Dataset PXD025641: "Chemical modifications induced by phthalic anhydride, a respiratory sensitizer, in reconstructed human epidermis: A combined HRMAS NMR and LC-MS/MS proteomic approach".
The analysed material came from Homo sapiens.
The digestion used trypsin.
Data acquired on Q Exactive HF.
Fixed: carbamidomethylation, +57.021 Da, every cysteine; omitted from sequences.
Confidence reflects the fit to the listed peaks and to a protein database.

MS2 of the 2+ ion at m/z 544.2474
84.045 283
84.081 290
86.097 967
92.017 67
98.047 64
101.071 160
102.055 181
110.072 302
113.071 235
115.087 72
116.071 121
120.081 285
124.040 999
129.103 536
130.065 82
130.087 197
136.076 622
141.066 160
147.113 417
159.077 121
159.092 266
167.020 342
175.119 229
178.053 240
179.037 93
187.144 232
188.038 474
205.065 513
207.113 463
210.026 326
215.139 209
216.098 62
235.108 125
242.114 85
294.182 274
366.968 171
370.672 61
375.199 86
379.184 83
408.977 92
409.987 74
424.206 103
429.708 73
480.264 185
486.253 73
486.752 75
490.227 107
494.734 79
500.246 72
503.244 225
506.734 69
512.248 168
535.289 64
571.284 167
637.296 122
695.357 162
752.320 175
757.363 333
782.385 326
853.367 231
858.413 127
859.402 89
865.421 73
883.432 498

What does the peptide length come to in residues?
A total of 9 residues.

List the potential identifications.
GM[Oxidation]TSSQWFK
Posterior probability: 0.99
Alternatives: none close

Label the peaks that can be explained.
84.05,immonium Q-NH3
84.08,immonium K-NH3
101.07,immonium Q
120.08,immonium F
129.10,y1-H2O+
130.09,y1-NH3+
141.07,b2-CH4SO+
147.11,y1+
159.09,immonium W
205.07,b2+
242.11,b3-CH4SO+
294.18,y2+
480.26,y3+
506.73,y8-H2O++
512.25,precursor-CH4SO++
695.36,y5+
782.39,y6+
865.42,y7-H2O+
883.43,y7+